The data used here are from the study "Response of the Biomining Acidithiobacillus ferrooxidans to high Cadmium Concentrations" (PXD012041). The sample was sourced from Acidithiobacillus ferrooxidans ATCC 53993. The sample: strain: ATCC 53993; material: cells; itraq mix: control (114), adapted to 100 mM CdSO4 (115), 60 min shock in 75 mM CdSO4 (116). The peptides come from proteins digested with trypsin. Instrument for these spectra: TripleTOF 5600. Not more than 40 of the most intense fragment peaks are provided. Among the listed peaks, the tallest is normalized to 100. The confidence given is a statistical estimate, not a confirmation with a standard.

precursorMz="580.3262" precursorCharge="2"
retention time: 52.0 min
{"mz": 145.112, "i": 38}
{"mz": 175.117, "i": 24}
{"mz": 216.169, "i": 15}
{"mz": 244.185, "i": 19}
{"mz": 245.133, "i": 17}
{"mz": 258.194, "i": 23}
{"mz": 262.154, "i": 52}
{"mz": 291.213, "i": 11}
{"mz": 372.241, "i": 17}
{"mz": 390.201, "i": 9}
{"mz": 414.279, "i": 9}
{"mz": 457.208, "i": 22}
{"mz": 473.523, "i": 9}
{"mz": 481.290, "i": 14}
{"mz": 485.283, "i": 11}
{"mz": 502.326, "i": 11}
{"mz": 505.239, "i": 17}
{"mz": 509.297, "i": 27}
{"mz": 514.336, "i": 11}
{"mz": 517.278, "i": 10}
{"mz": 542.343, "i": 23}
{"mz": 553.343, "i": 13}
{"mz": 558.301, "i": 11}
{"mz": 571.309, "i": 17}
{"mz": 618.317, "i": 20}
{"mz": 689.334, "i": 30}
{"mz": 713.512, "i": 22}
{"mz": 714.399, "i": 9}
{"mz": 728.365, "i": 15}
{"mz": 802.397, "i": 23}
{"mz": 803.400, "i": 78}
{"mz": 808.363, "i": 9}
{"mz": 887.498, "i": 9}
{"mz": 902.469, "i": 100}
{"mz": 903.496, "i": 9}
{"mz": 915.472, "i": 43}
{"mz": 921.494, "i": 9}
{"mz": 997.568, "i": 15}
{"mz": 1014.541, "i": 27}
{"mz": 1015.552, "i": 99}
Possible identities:
  [iTRAQ4plex]-LVGQLSGGER (0.99)
Theoretical neutral mass: 1158.6479 Da; Error: -8.6 ppm; Explained intensity: 33%; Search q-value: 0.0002
Assigned peaks: y1 at 175.117, y5 at 505.239, y6 at 618.317, y8 at 803.400, y9 at 902.469, b1 at 258.194, b3 at 414.279, b4 at 542.343, y7-H2O at 728.365